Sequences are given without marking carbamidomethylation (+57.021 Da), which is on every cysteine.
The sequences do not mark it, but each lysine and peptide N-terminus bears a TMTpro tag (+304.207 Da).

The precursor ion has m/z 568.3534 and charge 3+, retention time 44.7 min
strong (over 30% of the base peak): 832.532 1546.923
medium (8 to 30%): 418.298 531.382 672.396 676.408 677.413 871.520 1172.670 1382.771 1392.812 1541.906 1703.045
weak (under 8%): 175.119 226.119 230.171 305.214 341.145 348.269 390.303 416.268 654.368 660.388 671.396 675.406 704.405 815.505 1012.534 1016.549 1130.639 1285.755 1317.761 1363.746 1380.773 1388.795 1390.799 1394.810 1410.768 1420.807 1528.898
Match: LLPQDPQKR - 0.99
Matched intensity: 54%; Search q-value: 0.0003; Order not fixed by the main ion series: P3-D5, P6-K8
Annotated peaks:
175.119,y1
226.119,int PQ
305.214,whole tag
341.145,int PQD
390.303,a1
418.298,b1
531.382,b2
815.505,y4-NH3
832.532,y4
871.520,b5
1172.670,y7
1285.755,y8
1703.045,parent

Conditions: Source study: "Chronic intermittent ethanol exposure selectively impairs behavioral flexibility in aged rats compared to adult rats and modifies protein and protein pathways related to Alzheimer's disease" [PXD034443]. Species: Rattus norvegicus. Experimental condition: material: hippocampus; time: young adult (8 weeks old at start); tmt mix: ethanol gavage and water gavage rats; fraction: 15. Protease for the digest: trypsin. Acquisition was done on Q Exactive HF.